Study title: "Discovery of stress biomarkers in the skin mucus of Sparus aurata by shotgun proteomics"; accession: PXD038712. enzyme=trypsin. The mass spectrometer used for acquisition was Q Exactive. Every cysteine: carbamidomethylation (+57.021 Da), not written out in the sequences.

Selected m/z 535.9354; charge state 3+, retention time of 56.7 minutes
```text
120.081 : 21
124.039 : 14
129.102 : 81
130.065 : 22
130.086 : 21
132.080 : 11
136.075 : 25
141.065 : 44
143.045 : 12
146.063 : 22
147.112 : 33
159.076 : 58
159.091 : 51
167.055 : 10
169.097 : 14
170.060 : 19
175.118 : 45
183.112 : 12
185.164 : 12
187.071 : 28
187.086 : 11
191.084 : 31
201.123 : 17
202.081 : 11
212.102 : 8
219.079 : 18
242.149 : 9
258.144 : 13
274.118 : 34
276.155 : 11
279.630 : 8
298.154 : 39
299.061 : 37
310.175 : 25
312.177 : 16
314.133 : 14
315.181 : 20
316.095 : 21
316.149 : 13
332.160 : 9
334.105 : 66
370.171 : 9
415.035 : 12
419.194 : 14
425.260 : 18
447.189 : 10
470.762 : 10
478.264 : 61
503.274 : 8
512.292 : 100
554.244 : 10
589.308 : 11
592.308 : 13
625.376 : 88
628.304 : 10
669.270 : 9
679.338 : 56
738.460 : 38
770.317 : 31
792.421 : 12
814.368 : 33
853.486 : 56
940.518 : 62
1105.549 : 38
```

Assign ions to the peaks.
147.11: y1
310.18: y2
478.26: y4
592.31: y5
679.34: y6
792.42: y7
1105.55: y10
187.07: b2
814.37: b7
129.10: y1-H2O
130.09: y1-NH3
159.08: a2
314.13: int. PSE
332.16: int. PAY
370.17: int. SNPA
136.08: imm. Y
159.09: imm. W

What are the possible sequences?
GEWKPSEISNPAYK
Certainty: very strong
Probable second peptide in the scan: MSDLLSIHR, charge 2, m/z 536.29; its peaks: y1 175.12, b2 219.08, y2 312.18, b3 334.11, y3 425.26, b4 447.19, y4 512.29, y5 625.38, y6 738.46, y7 853.49, y8 940.52